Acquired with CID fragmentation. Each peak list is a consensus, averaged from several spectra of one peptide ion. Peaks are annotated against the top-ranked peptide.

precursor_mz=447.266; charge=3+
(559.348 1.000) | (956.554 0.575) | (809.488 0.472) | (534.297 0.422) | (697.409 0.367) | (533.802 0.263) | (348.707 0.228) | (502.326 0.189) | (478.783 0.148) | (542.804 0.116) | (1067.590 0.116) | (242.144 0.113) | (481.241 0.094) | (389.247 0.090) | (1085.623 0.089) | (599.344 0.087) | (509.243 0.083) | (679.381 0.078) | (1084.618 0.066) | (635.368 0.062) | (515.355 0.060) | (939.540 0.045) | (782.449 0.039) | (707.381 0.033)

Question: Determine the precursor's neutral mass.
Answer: Neutral mass = 3 × (m/z − 1.00728) = 1338.776 Da.

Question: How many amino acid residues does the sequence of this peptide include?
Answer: It contains 12 residues.

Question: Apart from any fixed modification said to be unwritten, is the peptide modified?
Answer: No.

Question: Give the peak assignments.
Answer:
y3+: 389.247
y4+: 502.326
y5+: 559.348
y6++: 348.707
y7+: 809.488
y8+: 956.554
y8++: 478.783
y9+: 1084.618
y9++: 542.804
y10++: 599.344
y6-NH3+: 679.381
y8-NH3+: 939.540
y9-NH3+: 1067.590
y9-H2O++: 533.802
y9-NH3++: 534.297
int. LQ: 242.144
y9+ isotope: 1085.623

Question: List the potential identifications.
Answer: AALQFLHGLTLR
Est. probability: 0.99

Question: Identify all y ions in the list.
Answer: y3, y4, y5, y6, y7, y8, y9 and y10.

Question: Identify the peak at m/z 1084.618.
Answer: At m/z 1084.618: y9+, corresponding to the last 9 residues (QFLHGLTLR), charge 1+.

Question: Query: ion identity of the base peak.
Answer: mz=559.348; ion=y5+; description=the last 5 residues (GLTLR), charge 1+